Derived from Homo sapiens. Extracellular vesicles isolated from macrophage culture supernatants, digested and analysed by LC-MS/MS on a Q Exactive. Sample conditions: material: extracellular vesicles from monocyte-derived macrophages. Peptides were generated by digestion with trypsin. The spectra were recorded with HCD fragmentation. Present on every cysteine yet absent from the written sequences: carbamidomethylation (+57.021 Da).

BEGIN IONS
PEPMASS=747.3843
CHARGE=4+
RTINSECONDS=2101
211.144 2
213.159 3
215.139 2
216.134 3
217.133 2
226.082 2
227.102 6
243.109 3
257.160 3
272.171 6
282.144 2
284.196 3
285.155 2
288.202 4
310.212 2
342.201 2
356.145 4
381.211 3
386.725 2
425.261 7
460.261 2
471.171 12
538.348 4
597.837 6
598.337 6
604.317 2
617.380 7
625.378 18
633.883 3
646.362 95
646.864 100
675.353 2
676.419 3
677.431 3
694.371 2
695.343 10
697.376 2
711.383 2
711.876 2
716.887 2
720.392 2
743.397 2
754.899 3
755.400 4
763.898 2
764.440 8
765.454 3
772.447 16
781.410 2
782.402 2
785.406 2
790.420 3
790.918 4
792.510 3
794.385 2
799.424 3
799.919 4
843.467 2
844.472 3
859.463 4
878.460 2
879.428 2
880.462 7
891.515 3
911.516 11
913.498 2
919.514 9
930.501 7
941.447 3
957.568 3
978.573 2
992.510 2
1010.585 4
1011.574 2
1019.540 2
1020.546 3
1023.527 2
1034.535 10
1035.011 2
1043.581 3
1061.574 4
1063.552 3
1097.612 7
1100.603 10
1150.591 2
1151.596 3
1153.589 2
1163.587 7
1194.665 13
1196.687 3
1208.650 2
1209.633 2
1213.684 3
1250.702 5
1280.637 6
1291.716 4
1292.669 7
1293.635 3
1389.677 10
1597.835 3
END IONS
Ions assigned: 288.202: y2 +IR, 425.261: y3 +H, 538.348: y4 +I, 625.378: y5 +S, 772.447: y6 +F, 386.725: y6++, 919.514: y7 +F, 460.261: y7++, 1034.535: y8 +D, 1163.587: y9 +E, 1389.677: y11 +PE, 695.343: y11++, 743.397: b6, 880.462: b7 +H, 720.392: b12++, 763.898: b13++ +S, 1597.835: b14 +A, 799.424: b14++, 604.317: b10-H2O++, 711.383: b12-H2O++, 711.876: b12-NH3++, 754.899: b13-H2O++, 755.400: b13-NH3++, 790.420: b14-H2O++, 790.918: b14-NH3++, 356.145: int(PEE), 471.171: int(PEED), 799.919: b14++ iso1
Best hit: VSKLEWHPFTLTSAPEEDFFSIHIR
How sure: 0.99
Chemical formula: C140H204N34O39
Calculated monoisotopic mass: 2985.5025 Da
Error: +1.9 ppm
Intensity explained: 26%
From protein: NADPH oxidase 2 (CYBB, P04839)
Position in protein: 332-356
Measured neutral mass: 2985.508 Da